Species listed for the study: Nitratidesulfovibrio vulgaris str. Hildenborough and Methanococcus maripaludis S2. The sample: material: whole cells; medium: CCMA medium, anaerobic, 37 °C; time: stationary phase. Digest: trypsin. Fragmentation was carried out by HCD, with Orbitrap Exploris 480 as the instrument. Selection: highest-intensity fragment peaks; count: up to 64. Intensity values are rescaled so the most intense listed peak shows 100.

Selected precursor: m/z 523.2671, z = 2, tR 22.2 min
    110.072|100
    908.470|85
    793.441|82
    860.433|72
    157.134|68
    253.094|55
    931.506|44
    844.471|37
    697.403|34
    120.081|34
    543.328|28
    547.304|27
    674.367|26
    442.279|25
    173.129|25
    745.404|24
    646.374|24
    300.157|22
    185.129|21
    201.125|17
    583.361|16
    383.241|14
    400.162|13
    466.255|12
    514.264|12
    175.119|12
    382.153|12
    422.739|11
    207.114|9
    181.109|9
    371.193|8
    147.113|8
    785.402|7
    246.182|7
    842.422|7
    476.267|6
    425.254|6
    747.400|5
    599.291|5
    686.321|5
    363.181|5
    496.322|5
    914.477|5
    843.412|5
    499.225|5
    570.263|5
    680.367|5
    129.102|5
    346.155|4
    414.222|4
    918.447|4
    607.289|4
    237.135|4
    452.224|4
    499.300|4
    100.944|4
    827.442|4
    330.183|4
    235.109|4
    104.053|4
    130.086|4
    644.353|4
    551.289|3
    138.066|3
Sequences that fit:
1. HDFVALGMR (high, 99%)
PTMs: none; Matched intensity: 50%; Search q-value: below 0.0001; Protein match: Peptidase, M16 family (DVU_0941, Q72DI8); Protein positions: 582-590; Protein's organism: Nitratidesulfovibrio vulgaris; Order not shown by the fragments: G7-M8
Ions assigned: imm M 104.053, imm H 110.072, imm F 120.081, internal AL-CO 157.134, y1 175.119, internal AL 185.129, b2 253.094, y3-NH3 346.155, y3 363.181, b3-H2O 382.153, b3 400.162, y4 476.267, p-H2O²⁺ 514.264, y5 547.304, b5 570.263, y6 646.374, y7 793.441, y8 908.470
Apparently also in the isolation window: LSFNSLHVK (2+, m/z 522.80): y1 147.113, b2 201.125, y2 246.182, y3 383.241, y4 496.322, y5 583.361, y6 697.403, y7 844.471, y8 931.506